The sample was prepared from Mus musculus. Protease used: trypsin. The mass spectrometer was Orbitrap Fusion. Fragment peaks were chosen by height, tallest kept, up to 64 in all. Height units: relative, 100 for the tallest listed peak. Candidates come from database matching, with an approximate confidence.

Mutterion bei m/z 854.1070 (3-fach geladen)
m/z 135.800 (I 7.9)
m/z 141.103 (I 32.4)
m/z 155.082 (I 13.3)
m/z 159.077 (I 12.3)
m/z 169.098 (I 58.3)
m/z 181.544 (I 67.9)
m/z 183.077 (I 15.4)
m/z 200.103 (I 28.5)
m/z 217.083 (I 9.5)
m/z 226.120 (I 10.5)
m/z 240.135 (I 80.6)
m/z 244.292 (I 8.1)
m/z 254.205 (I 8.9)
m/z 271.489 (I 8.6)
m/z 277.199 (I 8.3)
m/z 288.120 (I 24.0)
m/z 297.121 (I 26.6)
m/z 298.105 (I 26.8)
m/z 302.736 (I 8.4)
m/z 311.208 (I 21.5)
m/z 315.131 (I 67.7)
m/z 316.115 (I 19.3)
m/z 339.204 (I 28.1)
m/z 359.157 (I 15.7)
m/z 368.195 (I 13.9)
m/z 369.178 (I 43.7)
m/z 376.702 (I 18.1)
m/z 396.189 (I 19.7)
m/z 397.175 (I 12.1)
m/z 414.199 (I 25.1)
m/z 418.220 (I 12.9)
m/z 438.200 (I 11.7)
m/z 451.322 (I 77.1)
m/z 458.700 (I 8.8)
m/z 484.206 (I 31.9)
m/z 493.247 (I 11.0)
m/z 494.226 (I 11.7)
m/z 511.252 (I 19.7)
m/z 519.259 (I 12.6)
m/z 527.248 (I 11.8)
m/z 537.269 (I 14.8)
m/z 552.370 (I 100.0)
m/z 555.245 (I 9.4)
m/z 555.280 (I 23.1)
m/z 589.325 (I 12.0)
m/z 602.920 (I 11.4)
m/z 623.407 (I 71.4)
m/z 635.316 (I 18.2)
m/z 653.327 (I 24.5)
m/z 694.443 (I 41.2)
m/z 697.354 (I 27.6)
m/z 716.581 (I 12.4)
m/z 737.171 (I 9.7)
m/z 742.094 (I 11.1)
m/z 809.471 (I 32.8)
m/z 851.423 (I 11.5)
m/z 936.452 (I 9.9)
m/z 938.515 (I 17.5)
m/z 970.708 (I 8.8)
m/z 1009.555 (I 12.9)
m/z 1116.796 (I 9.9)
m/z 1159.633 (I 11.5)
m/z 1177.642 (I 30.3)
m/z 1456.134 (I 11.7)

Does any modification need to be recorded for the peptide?
Yes (a TMTpro tag on K24).

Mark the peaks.
451.322 = y1 +K(tmtpro); 552.370 = y2 +T; 623.407 = y3 +A; 694.443 = y4 +A; 809.471 = y5 +D; 938.515 = y6 +E; 1009.555 = y7 +A; 1177.642 = y9 +PA; 589.325 = y9^2+; 200.103 = b2 +QA; 315.131 = b3 +D; 414.199 = b4 +V; 511.252 = b5 +P; 653.327 = b7 +AA; 1159.633 = y9-18; 183.077 = b2-17; 297.121 = b3-18; 298.105 = b3-17; 396.189 = b4-18; 397.175 = b4-17; 493.247 = b5-18; 494.226 = b5-17; 635.316 = b7-18; 141.103 = int(PA-28); 169.098 = int(PA); 217.083 = int(TD); 240.135 = int(PAA); 288.120 = int(TDA); 316.115 = int(AED); 339.204 = int(VPAA); 359.157 = int(TDAA); 369.178 = int(PAAE); 484.206 = int(PAAED); 555.245 = int(PAAEDA); 555.280 = int(PAAVTD)

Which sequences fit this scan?
QADVPAAVTDAAATTPAAEDAATK(tmtpro) (99%)